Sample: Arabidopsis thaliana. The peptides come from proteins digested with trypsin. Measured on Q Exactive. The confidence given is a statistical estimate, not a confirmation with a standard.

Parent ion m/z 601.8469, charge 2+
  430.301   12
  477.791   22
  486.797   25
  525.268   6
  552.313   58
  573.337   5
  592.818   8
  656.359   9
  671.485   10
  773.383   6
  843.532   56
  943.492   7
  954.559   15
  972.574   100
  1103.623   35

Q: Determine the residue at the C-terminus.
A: Lysine, K.

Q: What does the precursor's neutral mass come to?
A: 1201.679 Da, which is the difference m/z − 1.00728 multiplied by 2.

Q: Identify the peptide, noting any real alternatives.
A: VMEGDKIIGLK - secure

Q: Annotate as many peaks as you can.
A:
430.301 y4
477.791 y9-18^2
486.797 y9^2
552.313 y10^2
671.485 y6
773.383 b7
843.532 y8
943.492 b9
954.559 y9-18
972.574 y9
1103.623 y10

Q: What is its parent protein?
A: Glutamate--cysteine ligase, chloroplastic (GSH1, P46309), residues 148 to 158; it is shared, with other genes numbering 3.